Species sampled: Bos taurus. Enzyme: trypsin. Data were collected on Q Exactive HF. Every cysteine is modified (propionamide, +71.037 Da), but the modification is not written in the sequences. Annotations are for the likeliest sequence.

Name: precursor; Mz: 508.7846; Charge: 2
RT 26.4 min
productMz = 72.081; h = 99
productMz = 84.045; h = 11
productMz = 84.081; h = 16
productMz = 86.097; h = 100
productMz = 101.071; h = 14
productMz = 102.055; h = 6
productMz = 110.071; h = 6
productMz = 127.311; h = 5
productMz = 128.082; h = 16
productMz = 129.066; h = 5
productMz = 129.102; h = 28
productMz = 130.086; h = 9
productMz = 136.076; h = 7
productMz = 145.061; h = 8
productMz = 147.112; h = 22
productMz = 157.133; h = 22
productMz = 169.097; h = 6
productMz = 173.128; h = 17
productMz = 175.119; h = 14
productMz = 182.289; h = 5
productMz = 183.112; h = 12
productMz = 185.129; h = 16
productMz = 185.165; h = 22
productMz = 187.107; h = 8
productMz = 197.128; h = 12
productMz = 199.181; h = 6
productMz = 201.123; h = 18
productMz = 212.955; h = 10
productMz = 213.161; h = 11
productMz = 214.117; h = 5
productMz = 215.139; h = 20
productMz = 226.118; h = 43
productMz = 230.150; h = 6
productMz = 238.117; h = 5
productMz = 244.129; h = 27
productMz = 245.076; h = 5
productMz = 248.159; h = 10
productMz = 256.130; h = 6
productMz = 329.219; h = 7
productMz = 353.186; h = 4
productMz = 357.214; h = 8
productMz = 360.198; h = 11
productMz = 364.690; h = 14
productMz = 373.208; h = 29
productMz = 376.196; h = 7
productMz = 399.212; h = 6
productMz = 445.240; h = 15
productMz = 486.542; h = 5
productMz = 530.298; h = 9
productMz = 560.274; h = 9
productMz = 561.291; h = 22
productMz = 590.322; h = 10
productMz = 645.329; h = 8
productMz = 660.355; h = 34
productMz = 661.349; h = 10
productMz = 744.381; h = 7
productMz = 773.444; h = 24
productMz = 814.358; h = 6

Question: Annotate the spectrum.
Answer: [(86.10, "immonium L/I"), (72.08, "immonium V"), (226.12, "b3-H2O"), (660.36, "y6"), (373.21, "y3"), (129.10, "y1-H2O"), (244.13, "b3"), (773.44, "y7"), (185.17, "int VI-CO"), (147.11, "y1"), (561.29, "y5"), (84.08, "immonium K-NH3"), (213.16, "int VI"), (84.05, "immonium E-H2O"), (130.09, "y1-NH3"), (357.21, "b4"), (145.06, "b2"), (187.11, "int SV"), (329.22, "a4"), (169.10, "int SV-H2O"), (102.06, "immonium E")]

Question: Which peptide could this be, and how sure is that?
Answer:
#1 GSVIVSTPEK - confident, 99%